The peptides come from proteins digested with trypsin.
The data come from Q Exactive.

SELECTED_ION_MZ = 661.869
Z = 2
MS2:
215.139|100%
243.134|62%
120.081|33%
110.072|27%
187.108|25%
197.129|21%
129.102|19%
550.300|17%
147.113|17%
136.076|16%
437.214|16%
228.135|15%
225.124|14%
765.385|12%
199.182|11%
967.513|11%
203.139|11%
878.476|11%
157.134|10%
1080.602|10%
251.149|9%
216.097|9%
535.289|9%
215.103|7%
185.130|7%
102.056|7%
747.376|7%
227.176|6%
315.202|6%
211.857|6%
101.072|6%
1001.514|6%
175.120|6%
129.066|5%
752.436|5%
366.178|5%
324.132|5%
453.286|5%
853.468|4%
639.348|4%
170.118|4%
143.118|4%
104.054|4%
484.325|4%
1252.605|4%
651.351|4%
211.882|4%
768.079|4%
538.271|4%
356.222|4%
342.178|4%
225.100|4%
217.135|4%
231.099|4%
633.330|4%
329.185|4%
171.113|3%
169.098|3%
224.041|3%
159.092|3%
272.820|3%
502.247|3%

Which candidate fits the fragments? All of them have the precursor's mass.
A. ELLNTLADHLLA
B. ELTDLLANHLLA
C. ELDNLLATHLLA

A - ELLNTLADHLLA. How many b and y ions does each candidate match? 9 for A, 4 for B and 4 for C.

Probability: 0.99
Fragment ions: y(2) = 203.14, y(4) = 453.29, y(6) = 639.35, y(7) = 752.44, y(8) = 853.47, y(9) = 967.51, y(10) = 1080.60, b(2) = 243.13, b(3) = 356.22, y(2)-H2O = 185.13, y(5)-H2O = 550.30, b(2)-H2O = 225.12, a(1) = 102.06, a(2) = 215.14, int LL-CO = 199.18, int NT = 216.10, int LL = 227.18, int LN = 228.14, int HL = 251.15, int ADH = 324.13, int LNT = 329.19, int DHL = 366.18, int LADH = 437.21, immonium H = 110.07